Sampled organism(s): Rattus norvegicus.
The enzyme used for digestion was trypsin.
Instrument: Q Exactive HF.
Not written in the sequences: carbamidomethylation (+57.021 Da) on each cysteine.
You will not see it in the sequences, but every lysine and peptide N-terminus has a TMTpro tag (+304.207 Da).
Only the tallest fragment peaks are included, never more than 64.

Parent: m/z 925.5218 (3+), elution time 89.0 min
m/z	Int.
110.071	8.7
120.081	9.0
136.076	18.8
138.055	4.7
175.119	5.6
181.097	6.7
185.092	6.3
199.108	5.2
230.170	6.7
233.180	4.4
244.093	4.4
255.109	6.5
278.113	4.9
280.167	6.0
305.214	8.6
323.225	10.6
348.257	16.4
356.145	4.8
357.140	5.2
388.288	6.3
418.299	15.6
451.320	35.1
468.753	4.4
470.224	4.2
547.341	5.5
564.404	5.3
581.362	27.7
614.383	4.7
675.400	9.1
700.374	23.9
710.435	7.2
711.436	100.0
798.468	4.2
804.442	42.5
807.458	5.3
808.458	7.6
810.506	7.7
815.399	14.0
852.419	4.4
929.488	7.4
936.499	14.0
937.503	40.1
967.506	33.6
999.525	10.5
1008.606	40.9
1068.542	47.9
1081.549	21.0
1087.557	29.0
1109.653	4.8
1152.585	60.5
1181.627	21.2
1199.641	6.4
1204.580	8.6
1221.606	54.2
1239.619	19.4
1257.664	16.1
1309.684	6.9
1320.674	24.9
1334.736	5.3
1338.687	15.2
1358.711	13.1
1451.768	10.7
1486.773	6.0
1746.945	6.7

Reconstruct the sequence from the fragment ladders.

The precursor, m/z 925.5218 with charge state 3+, has neutral mass 2773.544 Da.

y series | from C-terminus | start H2O + H+ (19.018):
y1 451.320: +432.302 = K(+304.21)
y2 614.383: +163.063 = Y
y3 711.436: +97.053 = P
y4 810.506: +99.070 = V
y6 1008.606: +198.100 = a gap that fits P + T (order open)
y7 1109.653: +101.047 = T
Step from the last y ion to MH+: 1664.90 = a gap, left open

b series, N-terminal end first, starting from the mass of a proton (1.007):
b1 418.299: +417.292 = L/I with the terminal +304.21
b2 547.341: +129.042 = E
b3 675.400: +128.059 = Q
b4 804.442: +129.042 = E
b5 967.506: +163.064 = Y
b6 1081.549: +114.043 = N
b7 1152.585: +71.036 = A
b8 1239.619: +87.034 = S
b9 1338.687: +99.068 = V
b10 1451.768: +113.081 = L/I

b 1451.768 plus y 1109.653 differs from the neutral mass plus two protons by 214.14 = a gap that fits L/I + T (order open)

So far the sequence reads LEQEYNASVL<214.14>T<198.100>VPYK, with masses in place of the unread parts. I and L are not distinguished.

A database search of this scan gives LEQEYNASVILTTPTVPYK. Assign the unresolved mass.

Gap 214.14 -> LT (214.132)
Gap 198.100 -> PT (198.100)
Calculated mass 2773.540 Da; observed 2773.544 Da.

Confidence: almost certain, 99%
Peak annotations: 136.076 is imm Y, 181.097 is internal-TP-H2O, 199.108 is internal-TP, 278.113 is internal-YN, 305.214 is cleaved tag, 418.299 is b1, 451.320 is y1, 547.341 is b2, 614.383 is y2, 675.400 is b3, 711.436 is y3, 804.442 is b4, 810.506 is y4, 967.506 is b5, 1008.606 is y6, 1081.549 is b6, 1109.653 is y7, 1152.585 is b7, 1221.606 is b8-H2O, 1239.619 is b8, 1320.674 is b9-H2O, 1338.687 is b9, 1451.768 is b10